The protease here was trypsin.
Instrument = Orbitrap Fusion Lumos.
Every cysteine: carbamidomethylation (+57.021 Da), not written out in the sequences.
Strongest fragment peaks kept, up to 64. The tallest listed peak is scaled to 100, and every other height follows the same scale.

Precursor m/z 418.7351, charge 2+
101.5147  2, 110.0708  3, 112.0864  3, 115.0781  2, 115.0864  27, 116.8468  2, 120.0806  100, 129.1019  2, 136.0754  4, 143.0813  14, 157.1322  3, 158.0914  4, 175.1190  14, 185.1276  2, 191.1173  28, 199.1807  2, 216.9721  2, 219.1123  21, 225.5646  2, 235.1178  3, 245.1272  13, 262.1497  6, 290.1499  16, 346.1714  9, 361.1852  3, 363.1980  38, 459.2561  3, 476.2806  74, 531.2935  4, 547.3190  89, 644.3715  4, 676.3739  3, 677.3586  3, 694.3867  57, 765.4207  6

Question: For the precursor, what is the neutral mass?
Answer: 835.456 Da. Working: subtract the proton mass 1.00728 from the m/z, then multiply by 2.

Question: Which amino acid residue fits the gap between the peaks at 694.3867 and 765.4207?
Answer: The peaks are 71.0340 apart, matching alanine (A) with residue mass 71.0371.

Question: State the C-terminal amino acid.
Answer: Arginine (R).

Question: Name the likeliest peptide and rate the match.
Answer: AAFAITSR
Reliability: confident

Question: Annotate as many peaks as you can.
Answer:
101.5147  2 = unassigned, 110.0708  3 = unassigned, 112.0864  3 = imm R-NH3, 115.0781  2 = unassigned, 115.0864  27 = a2+, 116.8468  2 = unassigned, 120.0806  100 = imm F, 129.1019  2 = unassigned, 136.0754  4 = unassigned, 143.0813  14 = b2+, 157.1322  3 = AI-CO internal, 158.0914  4 = y1-NH3+, 175.1190  14 = y1+, 185.1276  2 = AI internal, 191.1173  28 = AF-CO internal, 199.1807  2 = unassigned, 216.9721  2 = unassigned, 219.1123  21 = AF internal, 225.5646  2 = unassigned, 235.1178  3 = unassigned, 245.1272  13 = y2-NH3+, 262.1497  6 = y2+, 290.1499  16 = b3+, 346.1714  9 = y3-NH3+, 361.1852  3 = b4+, 363.1980  38 = y3+, 459.2561  3 = y4-NH3+, 476.2806  74 = y4+, 531.2935  4 = unassigned, 547.3190  89 = y5+, 644.3715  4 = unassigned, 676.3739  3 = y6-H2O+, 677.3586  3 = y6-NH3+, 694.3867  57 = y6+, 765.4207  6 = y7+